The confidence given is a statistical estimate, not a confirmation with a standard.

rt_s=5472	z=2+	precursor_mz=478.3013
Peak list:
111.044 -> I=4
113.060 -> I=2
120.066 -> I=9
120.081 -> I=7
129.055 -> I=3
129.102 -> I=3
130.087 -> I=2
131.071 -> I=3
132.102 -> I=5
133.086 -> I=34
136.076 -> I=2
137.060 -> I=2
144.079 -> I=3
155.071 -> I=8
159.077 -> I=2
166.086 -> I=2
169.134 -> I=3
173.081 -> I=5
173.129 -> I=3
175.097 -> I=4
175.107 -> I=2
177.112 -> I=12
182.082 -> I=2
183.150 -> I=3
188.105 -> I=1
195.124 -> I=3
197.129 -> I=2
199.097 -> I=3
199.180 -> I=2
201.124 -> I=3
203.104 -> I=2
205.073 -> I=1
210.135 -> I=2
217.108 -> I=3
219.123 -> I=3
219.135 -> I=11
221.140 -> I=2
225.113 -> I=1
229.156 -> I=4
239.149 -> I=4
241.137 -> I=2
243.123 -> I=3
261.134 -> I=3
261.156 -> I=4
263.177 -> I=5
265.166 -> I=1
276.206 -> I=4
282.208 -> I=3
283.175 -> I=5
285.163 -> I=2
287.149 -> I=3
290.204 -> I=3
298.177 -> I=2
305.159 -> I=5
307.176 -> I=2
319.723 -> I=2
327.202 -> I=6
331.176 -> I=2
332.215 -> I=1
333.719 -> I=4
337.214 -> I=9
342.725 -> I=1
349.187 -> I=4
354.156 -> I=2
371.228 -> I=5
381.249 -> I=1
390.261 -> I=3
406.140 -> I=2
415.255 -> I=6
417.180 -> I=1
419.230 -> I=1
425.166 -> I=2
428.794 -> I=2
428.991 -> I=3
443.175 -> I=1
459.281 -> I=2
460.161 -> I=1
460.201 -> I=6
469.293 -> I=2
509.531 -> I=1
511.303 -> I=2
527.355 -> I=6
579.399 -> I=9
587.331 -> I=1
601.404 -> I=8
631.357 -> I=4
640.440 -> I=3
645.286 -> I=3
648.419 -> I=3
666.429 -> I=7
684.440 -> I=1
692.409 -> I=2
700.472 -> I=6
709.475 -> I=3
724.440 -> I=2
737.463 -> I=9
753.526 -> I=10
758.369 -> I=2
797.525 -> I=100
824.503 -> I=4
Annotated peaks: 132.102: y1 | 159.077: b2 | 201.124: y2-H2O | 219.135: y2 | 332.215: y3 | 390.261: y7-H2O++ | 469.293: precursor-H2O++ | 511.303: b5 | 579.399: internal PVRLL | 601.404: y5 | 666.429: internal PVRLLS | 700.472: y6 | 709.475: a7 | 737.463: b7 | 797.525: y7 | 824.503: b8
Best hit: ASPVRLLSL, probability 0.99
Molecular formula: C43H78N12O12
Theoretical neutral mass: 954.5862 Da
Matched intensity: 37%
Bond coverage: 7 of 8
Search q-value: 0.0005
Source protein: Zinc transporter ZIP3 (SLC39A3, Q9BRY0)
Organism: Homo sapiens
Precursor neutral mass: 954.588 Da
Residues whose order the peaks leave open: A1-S2

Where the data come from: The sample derives from Homo sapiens. Sample details: material: primary tumor tissue (colon); clinical group: colorectal adenocarcinoma; extract: HLA class I peptides (W6/32 immunoprecipitation). The peptides were not produced by a protease digestion step. Mass spectrometer used: Orbitrap Ascend.